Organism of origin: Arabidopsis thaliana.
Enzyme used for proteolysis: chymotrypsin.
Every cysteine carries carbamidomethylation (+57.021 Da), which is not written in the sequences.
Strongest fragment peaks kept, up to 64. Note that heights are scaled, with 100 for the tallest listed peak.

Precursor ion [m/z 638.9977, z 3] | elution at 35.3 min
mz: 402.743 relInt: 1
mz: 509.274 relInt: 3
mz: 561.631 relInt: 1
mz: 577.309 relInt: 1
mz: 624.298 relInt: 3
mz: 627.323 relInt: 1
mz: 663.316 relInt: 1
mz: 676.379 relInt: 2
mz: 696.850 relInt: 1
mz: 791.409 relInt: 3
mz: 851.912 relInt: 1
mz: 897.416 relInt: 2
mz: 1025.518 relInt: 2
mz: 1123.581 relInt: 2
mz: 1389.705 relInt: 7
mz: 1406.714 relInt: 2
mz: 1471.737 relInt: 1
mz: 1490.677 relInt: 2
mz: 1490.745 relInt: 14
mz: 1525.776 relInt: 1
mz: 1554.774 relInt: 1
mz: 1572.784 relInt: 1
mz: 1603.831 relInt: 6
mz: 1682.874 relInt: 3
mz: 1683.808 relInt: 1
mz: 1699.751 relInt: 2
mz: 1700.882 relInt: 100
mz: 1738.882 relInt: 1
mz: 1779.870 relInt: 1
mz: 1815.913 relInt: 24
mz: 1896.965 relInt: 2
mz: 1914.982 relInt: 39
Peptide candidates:
* VDPLTHQVKICDFGSAK - 50%
* VDPLTHQVKLCDFGSAK - 50%
These differ only by I and L, which have the same mass.
Neutral mass: 1913.971 Da
Ion assignments for the first candidate: y5 (509.27) | y6 (624.30) | y8 (897.42) | y9 (1025.52) | y12 (1389.71) | y13 (1490.75) | y14 (1603.83) | y15 (1700.88) | y16 (1815.91) | b7 (791.41) | b12 (1406.71) | y15-18 (1682.87) | precursor (1914.98) | int PLTHQ (577.31) | int PLTHQV (676.38)